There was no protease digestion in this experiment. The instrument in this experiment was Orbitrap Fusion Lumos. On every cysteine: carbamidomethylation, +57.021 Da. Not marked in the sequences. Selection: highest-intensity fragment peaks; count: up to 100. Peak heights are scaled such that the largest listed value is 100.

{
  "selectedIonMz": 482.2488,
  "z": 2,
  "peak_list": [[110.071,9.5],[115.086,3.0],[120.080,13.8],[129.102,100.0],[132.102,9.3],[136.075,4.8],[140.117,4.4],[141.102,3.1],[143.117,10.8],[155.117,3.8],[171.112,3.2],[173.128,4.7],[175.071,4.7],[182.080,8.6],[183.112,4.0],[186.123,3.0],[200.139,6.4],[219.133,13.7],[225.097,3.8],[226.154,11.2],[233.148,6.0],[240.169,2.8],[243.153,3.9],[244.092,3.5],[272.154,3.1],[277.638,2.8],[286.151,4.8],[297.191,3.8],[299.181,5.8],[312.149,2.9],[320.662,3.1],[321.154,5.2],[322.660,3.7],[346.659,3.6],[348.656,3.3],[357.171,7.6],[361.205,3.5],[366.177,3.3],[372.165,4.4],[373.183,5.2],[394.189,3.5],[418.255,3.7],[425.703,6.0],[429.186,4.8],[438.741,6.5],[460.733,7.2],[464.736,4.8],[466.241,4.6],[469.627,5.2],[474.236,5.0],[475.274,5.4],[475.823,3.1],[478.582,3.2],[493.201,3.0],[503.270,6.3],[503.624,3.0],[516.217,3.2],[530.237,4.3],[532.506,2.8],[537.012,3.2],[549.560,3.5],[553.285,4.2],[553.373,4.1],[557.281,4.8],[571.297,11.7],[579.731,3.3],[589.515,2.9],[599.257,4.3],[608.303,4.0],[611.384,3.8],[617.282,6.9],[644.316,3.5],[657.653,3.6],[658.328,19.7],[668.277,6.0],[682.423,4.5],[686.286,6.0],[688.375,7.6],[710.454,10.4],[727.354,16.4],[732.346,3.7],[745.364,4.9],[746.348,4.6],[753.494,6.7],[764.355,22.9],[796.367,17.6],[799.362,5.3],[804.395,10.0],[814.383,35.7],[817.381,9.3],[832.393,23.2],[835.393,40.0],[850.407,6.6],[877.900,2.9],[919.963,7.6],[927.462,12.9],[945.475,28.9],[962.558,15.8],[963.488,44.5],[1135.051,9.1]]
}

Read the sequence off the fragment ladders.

Neutral precursor mass: 962.483 Da, from m/z 482.2488 at charge 2+.

For the y series, read from the C-terminus and start from water plus a proton (19.018):
y1 132.102: +113.084 = L/I
y2 219.133: +87.031 = S
y? 617.282: +398.149 = a stretch of undetermined residues
y? 764.355: +147.073 = F
y? 835.393: +71.038 = A
From the final y ion to the full peptide (MH+): 128.10 = K

Starting from a proton (1.007), the b series reads from the N-terminus:
b2 200.139: +199.132 = a gap that could be A + K
b? 571.297: +371.158 = a stretch of undetermined residues
b? 658.328: +87.031 = S
b? 745.364: +87.036 = S
b? 832.393: +87.029 = S
Subtract the last b ion from the whole peptide (MH+, less water): 113.09 = L/I

The complement of y 617.282 lies 224.08 from b 571.297: a gap that could be H + S

Partial sequence: KAF(224.08 Da)SSSL. Leu and Ile weigh the same, so both are written L.

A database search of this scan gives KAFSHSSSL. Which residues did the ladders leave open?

224.08: SH, 224.091 by calculation
Whole peptide: calculated 962.482 Da, measured 962.483.

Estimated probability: 0.99
Explained peaks:
110.071 → imm H
120.080 → imm F
132.102 → y(1)
183.112 → b(2)-NH3
200.139 → b(2)
219.133 → y(2)
277.638 → b(5)-NH3^2+
286.151 → b(5)^2+
320.662 → b(6)-H2O^2+
321.154 → b(6)-NH3^2+
372.165 → int(FSH)
373.183 → b(7)^2+
553.285 → b(5)-H2O
571.297 → b(5)
617.282 → y(6)
658.328 → b(6)
727.354 → b(7)-H2O
745.364 → b(7)
746.348 → y(7)-H2O
764.355 → y(7)
804.395 → a(8)
814.383 → b(8)-H2O
817.381 → y(8)-H2O
832.393 → b(8)
835.393 → y(8)
963.488 → p